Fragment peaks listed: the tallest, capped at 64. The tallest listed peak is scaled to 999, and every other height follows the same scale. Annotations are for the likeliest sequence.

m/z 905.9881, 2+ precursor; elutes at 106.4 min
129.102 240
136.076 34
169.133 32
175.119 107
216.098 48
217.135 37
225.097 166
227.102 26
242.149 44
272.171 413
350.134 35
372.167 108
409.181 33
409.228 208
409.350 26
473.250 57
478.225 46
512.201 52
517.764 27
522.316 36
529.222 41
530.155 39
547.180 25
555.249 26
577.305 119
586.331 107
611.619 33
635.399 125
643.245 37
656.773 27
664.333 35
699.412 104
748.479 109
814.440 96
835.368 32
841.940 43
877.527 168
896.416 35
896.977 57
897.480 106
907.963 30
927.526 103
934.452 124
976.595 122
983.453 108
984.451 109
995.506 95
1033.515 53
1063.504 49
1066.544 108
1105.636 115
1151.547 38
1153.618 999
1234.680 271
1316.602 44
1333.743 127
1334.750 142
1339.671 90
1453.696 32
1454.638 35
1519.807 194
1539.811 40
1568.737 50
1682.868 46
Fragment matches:
175.119 y1 +R
272.171 y2 +P
409.228 y3 +H
522.316 y4 +L
635.399 y5 +L
748.479 y6 +I
877.527 y7 +E
976.595 y8 +V
1105.636 y9 +E
1234.680 y10 +E
1333.743 y11 +V
1519.807 y13 +GE
1682.868 y14 +Y
841.940 y14²⁺
478.225 b4
577.305 b5 +V
835.368 b7 +EE
934.452 b8 +V
1063.504 b9 +E
1539.811 b13
896.977 precursor-H2O²⁺
897.480 precursor-NH3²⁺
350.134 internal YGE
136.076 Y immonium
1334.750 y11 M+1
Putative peptide: KYGEVEEVEILLHPR
How sure: almost certain
Next best: n/a
Intensity explained: 46% | Bonds covered: 13 of 14 | Neutral mass: 1809.962 Da | Order not fixed by the main ion series: G3-E4

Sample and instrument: Biological source: Homo sapiens. Conditions of this sample: strain: K562; treatment: none (nuclear proteome); extract: nuclear extract, FASP digest; method: label-free, SAX fractionation; fraction: SAX pH 4. For digestion, trypsin was used. Fragmentation by HCD.